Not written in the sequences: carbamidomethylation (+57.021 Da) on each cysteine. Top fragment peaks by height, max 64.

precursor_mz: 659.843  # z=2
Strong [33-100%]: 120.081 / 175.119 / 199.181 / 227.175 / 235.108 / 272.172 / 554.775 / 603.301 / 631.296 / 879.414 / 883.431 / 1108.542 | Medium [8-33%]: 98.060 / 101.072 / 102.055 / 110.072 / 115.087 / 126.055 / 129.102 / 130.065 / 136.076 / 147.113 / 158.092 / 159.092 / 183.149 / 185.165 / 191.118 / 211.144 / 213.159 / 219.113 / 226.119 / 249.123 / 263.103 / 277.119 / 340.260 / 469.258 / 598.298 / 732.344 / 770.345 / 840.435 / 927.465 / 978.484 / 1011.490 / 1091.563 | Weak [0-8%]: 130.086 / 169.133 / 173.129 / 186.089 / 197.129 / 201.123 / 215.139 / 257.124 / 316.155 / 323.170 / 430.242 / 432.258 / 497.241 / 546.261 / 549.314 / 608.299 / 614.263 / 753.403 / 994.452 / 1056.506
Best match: IPPQLGDEFFR
ID confidence: 99%
Modifications: none; Theoretical neutral mass: 1317.6717 Da; Matched intensity: 47%; Taxon: Echinococcus multilocularis; Measured neutral mass: 1317.671 Da; Residues whose order the peaks leave open: G6-D7
Annotation: immonium Q at 101.072; immonium E at 102.055; immonium F at 120.081; y1-NH3+ at 158.092; y1+ at 175.119; a2+ at 183.149; b2+ at 211.144; int(PQ) at 226.119; int(EF-CO) at 249.123; int(EF) at 277.119; int(PPQ) at 323.170; y3+ at 469.258; y8-H2O++ at 497.241; y9-NH3++ at 546.261; y9++ at 554.775; y4+ at 598.298; y10++ at 603.301; int(PPQLGD) at 608.299; y6+ at 770.345; y7+ at 883.431; y8+ at 1011.490; y9+ at 1108.542

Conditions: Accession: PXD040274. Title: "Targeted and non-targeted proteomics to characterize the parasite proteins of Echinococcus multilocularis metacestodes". Species: Echinococcus multilocularis. The sample: material: metacestode vesicle tissue; method: nanoLC C18, Q Exactive, data-dependent label-free. The enzyme used for digestion was trypsin. Which fragmentation method? HCD.